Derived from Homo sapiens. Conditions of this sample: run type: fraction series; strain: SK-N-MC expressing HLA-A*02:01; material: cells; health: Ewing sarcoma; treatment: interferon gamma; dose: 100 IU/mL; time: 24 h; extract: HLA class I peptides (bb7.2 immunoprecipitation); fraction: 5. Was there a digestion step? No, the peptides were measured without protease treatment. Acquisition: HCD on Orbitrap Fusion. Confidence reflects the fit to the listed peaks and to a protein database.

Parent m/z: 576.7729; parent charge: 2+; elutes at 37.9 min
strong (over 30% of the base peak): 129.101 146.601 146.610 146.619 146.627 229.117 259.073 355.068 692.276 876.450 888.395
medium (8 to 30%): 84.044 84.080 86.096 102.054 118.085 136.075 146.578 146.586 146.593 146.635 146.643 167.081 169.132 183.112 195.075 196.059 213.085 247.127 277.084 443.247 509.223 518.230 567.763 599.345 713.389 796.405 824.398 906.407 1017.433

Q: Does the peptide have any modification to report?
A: Yep: oxidation on M2.

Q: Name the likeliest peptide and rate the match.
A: EM[+15.9949]YNRPVEV
Confidence: confident

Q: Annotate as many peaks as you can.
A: 118.085 y1, 247.127 y2, 443.247 y4, 599.345 y5, 713.389 y6, 876.450 y7, 277.084 b2, 906.407 b7, 518.230 b8++, 229.117 y2-H2O, 213.085 b2-CH4SO, 259.073 b2-H2O, 692.276 b5-H2O, 888.395 b7-H2O, 1017.433 b8-H2O, 509.223 b8-H2O++, 102.054 a1, 567.763 precursor-H2O++, 84.044 Imm-E-H2O, 136.075 Imm-Y

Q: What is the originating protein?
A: OTU domain-containing protein 5 (OTUD5, Q96G74), residues 290 to 298.

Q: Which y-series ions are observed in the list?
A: y1, y2, y4, y5, y6 and y7.

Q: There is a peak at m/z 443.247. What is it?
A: For m/z 443.247, the assignment is y4: the last 4 residues (PVEV), charge 1+.

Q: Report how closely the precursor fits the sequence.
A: The error is +2.7 ppm relative to the theoretical m/z of 576.7713.